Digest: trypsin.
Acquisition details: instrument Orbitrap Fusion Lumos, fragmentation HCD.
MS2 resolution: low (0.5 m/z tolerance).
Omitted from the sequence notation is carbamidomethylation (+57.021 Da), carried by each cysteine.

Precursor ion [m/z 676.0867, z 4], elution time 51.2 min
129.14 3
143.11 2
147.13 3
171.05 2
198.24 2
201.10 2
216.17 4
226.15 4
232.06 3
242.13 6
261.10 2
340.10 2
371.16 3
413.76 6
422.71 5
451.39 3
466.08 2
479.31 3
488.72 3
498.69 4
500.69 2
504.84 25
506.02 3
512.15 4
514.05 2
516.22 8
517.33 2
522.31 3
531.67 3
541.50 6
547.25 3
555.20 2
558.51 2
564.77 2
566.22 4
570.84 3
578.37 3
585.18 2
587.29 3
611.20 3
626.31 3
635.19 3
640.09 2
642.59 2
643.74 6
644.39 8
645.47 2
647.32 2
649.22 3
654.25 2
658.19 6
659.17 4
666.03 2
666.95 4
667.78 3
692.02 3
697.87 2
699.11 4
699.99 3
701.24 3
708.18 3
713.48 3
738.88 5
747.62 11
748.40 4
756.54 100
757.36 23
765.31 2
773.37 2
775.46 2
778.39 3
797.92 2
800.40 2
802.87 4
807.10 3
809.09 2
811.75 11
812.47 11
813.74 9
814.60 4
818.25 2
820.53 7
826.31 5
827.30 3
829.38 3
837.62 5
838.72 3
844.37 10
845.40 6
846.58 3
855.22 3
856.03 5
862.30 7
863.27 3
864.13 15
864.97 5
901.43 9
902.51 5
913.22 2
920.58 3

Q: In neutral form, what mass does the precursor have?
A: 2700.318 Da, i.e. (m/z − 1.00728) × 4.

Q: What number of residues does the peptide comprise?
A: Residue count: 26.

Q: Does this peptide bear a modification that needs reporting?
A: The answer is no.

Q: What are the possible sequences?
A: LQETSDTSLSQPQNGDVPKETGKGGK
Estimated probability: 99%

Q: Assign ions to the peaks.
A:
- 147.13: y1
- 261.10: y3
- 547.25: y6
- 901.43: y9
- 756.54: y15 2+
- 504.84: y15 3+
- 864.13: y17 2+
- 242.13: b2
- 862.30: b8
- 747.62: y15-H2O 2+
- 844.37: b8-H2O
- 811.75: y16-H2O 2+ or y16-NH3 2+
- 845.40: b8-H2O isotope
- 863.27: b8 isotope
- 902.51: y9 isotope